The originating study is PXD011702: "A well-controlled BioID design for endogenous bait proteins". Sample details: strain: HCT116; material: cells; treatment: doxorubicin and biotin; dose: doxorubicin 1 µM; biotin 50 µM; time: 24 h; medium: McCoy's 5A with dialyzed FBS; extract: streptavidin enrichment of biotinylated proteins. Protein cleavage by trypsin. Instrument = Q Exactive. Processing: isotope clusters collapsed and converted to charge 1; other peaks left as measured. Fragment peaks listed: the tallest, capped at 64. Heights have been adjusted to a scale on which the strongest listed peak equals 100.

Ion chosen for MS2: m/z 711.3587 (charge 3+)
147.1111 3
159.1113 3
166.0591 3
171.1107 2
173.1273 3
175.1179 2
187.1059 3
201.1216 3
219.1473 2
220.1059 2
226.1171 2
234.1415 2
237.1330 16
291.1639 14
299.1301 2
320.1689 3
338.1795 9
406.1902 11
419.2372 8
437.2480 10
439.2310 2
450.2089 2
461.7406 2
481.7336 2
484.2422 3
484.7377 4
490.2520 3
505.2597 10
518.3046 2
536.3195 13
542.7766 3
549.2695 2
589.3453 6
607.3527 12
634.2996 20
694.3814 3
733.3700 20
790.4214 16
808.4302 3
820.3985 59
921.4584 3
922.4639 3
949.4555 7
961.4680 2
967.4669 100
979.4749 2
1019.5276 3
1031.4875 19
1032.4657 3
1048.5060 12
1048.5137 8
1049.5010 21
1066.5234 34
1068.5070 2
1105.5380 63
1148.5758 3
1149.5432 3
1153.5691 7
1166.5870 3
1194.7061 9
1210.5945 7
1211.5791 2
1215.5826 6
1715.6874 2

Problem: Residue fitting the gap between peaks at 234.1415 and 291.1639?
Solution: The gap comes to 57.0224. The residue that fits is glycine (G), residue mass 57.0215.

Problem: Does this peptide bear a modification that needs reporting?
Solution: Modifications to report: none.

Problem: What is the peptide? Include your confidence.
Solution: VHTVVASNNGSVFSVEVDGSK - 99%

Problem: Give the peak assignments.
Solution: y1 147.1111, y2 234.1415, y3 291.1639, y4 406.1902, y5 505.2597, y6 634.2996, y7 733.3700, y8 820.3985, y9 967.4669, y9++ 484.2422, y11 1153.5691, y12 1210.5945, b2 237.1330, b3 338.1795, b4 437.2480, b5 536.3195, b6 607.3527, b7 694.3814, b8 808.4302, b9 922.4639, b9++ 461.7406, b10 979.4749, b10++ 490.2520, b11 1066.5234, b18++ 921.4584, y9-H2O 949.4555, b3-H2O 320.1689, b4-H2O 419.2372, b5-H2O 518.3046, b6-H2O 589.3453, b8-H2O 790.4214, b10-H2O 961.4680, b10-NH3++ 481.7336, b11-H2O 1048.5137, b11-NH3 1049.5010, b12-NH3 1148.5758, int. SV-CO 159.1113, int. VA 171.1107, int. TV-CO 173.1273, int. SV 187.1059, int. TV 201.1216